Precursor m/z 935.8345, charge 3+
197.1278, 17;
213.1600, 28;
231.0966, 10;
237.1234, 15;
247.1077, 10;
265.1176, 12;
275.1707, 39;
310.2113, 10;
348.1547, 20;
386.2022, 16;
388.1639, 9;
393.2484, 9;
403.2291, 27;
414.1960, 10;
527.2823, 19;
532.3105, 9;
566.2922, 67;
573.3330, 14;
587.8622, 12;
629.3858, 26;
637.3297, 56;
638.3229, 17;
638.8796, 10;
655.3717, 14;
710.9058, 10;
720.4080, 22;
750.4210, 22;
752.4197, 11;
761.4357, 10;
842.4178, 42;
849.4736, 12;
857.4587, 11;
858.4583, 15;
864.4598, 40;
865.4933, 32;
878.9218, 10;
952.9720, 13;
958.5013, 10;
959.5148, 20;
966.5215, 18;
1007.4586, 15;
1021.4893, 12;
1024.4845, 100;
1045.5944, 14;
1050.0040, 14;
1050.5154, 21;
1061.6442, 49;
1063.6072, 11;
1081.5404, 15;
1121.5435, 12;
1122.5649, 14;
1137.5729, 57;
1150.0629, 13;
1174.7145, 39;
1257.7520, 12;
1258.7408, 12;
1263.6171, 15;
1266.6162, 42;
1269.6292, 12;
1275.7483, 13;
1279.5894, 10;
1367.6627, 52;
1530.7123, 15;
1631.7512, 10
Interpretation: IVENAKPLPVITYTEIC(+57.02)NLAYQGAK [firm]
Molecular formula: C127H205N31O38S
Mass error: +1.2 ppm
Matched intensity: 67%
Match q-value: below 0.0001
Taxon: Bacillus atrophaeus
Neutral mass: 2804.482 Da
Residues the ladder does not order: I1-V2, E3-A5, L8-V10, G23-K25
Peak identities: 197.1278 -> PV internal | 213.1600 -> b2 | 231.0966 -> TE internal | 237.1234 -> TY-CO internal | 247.1077 -> TY-H2O internal | 265.1176 -> TY internal | 275.1707 -> y3 | 310.2113 -> LPV internal | 386.2022 -> y4-NH3 | 388.1639 -> IC(+57.02)N internal | 403.2291 -> y4 | 414.1960 -> VENA internal | 527.2823 -> b5 | 566.2922 -> y5 | 587.8622 -> b11(2+) | 629.3858 -> b12-H2O(2+) | 637.3297 -> y6 | 655.3717 -> b6 | 710.9058 -> b13-H2O(2+) | 750.4210 -> y7 | 752.4197 -> b7 | 761.4357 -> b14-H2O(2+) | 864.4598 -> y8 | 1007.4586 -> y9-NH3 | 1024.4845 -> y9 | 1061.6442 -> b10 | 1137.5729 -> y10 | 1174.7145 -> b11 | 1257.7520 -> b12-H2O | 1258.7408 -> b12-NH3 | 1266.6162 -> y11 | 1275.7483 -> b12 | 1367.6627 -> y12 | 1530.7123 -> y13 | 1631.7512 -> y14

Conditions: Sample origin: Bacillus atrophaeus ATCC 9372. Sample details: strain: ATCC 9372; material: spores; extract: SDS-PAGE single band, trypsin digest. Enzyme: trypsin. Instrument of acquisition: Q Exactive HF.